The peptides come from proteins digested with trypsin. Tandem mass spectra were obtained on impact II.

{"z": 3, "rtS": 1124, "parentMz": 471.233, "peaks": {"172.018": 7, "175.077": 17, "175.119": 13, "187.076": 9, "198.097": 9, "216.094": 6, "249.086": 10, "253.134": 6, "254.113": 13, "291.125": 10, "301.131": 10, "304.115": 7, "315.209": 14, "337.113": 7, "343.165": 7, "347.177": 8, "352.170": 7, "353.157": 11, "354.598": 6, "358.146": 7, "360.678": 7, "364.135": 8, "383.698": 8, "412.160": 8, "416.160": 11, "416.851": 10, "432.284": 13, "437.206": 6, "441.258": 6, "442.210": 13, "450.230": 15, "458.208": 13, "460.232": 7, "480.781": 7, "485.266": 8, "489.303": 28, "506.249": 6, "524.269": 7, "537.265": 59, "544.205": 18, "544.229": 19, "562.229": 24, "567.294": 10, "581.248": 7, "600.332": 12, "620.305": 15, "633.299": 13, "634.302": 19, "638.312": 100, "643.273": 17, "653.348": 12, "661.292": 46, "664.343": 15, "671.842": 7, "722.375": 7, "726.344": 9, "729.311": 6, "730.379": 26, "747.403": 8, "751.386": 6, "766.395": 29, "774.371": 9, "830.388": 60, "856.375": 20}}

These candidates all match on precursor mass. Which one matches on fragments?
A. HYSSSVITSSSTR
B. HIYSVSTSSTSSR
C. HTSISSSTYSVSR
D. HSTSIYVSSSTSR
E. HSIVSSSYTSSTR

HYSSSVITSSSTR, candidate A.

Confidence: very strong, 99%
Annotated peaks: y1 (175.119) | b2 (301.131) | y4 (450.230) | y5 (537.265) | b5-18 (544.205) | b5 (562.229) | y6-18 (620.305) | a6 (633.299) | y6 (638.312) | b6-18 (643.273) | b6 (661.292) | y7 (751.386) | b7 (774.371)